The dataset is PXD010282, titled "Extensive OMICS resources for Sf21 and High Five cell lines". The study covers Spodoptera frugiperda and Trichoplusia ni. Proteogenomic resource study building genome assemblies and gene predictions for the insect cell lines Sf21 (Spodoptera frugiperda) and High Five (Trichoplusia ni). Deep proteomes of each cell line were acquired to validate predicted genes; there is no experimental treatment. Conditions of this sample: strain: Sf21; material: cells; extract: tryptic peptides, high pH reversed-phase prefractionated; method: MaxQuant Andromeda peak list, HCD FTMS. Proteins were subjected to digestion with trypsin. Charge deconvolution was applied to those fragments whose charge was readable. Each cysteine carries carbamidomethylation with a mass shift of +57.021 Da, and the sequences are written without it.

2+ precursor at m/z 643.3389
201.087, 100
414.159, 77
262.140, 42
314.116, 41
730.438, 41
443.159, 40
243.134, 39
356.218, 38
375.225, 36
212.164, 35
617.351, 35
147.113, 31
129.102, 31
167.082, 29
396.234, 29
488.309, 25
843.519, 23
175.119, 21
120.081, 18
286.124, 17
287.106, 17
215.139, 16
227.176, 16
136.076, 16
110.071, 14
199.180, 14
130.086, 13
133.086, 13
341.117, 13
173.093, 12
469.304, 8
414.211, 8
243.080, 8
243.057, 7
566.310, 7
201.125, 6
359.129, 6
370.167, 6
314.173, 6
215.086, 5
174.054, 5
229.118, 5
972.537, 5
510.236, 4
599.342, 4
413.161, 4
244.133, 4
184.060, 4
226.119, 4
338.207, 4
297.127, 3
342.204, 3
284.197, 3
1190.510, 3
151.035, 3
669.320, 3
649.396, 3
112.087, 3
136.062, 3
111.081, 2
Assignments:
147.113	y1 +K
262.140	y2 +D
375.225	y3 +L
488.309	y4 +L
617.351	y5 +E
730.438	y6 +I
843.519	y7 +L
243.080	b2 +[Gln->pyro-Glu]-QM
314.116	b3 +A
443.159	b4 +E
669.320	b6 +LI
129.102	y1-H2O
130.086	y1-NH3
244.133	y2-H2O
599.342	y5-H2O
215.086	a2
286.124	a3
314.173	int AEL
338.207	int ELI-H2O
342.204	int LLD
356.218	int ELI
469.304	int LIEL
Peptide call: [Gln->pyro-Glu]-QMAELIELLDK
Confidence: almost certain
Theoretical neutral mass: 1284.6635 Da; Precursor mass error: -0.2 ppm; Explained intensity: 44%; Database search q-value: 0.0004; Neutral mass: 1284.663 Da; Residues whose order the peaks leave open: Q1-M2